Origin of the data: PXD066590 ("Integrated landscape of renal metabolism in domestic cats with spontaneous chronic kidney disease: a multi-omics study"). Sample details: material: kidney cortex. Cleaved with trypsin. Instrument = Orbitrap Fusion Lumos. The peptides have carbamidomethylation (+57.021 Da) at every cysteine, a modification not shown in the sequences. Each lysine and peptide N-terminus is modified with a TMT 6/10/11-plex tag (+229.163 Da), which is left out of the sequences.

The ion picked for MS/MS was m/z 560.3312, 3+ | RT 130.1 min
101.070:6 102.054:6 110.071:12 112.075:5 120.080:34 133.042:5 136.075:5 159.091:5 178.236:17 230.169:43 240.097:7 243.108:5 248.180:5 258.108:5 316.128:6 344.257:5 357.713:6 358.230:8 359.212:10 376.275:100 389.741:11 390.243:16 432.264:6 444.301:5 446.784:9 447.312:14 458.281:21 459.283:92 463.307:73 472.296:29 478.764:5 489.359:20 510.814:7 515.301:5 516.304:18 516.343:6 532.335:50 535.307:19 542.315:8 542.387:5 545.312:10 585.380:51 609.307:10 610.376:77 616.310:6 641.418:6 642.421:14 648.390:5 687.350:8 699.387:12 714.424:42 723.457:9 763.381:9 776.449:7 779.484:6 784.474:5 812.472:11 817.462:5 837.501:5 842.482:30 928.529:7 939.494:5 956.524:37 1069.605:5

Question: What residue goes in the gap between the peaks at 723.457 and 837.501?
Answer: The two peaks differ by 114.044; this matches asparagine (N), residue mass 114.043.

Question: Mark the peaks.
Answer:
y1: 376.275
y2: 463.307
y3: 610.376
y4: 723.457
y5: 837.501
b1: 359.212
b2: 472.296
b3: 585.380
b4: 714.424
b5: 842.482
b6: 956.524
b7: 1069.605
b6-NH3: 939.494
a2: 444.301
a6: 928.529
int EQ-H2O: 240.097
int QN: 243.108
int EQ: 258.108
Q immonium: 101.070
E immonium: 102.054
F immonium: 120.080
cleaved tag: 230.169

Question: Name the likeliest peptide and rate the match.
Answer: {"EILEQNLFSK": "99%"}

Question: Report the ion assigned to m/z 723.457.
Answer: m/z 723.457 is y4: the last 4 residues (LFSK), charge 1+.

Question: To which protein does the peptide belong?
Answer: Protein HTATIP2 (HTATIP2, A0ABI7Z7N9), residues 87 to 96.